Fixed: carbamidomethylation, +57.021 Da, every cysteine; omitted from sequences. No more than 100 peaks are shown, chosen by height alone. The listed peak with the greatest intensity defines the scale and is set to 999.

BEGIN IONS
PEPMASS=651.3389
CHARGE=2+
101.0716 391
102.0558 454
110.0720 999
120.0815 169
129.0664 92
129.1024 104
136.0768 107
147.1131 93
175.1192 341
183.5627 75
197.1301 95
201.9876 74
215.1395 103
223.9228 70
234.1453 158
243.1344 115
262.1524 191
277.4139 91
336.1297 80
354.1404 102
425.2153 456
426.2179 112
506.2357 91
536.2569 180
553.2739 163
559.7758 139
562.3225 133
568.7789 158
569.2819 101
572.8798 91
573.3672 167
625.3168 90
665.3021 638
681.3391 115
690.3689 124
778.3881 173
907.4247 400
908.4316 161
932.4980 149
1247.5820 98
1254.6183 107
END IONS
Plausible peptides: no peptide assigned
Precursor neutral mass: 1300.663 Da

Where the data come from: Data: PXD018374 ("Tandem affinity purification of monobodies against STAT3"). The biological material was derived from Homo sapiens. Tandem mass spectra were obtained on Q Exactive.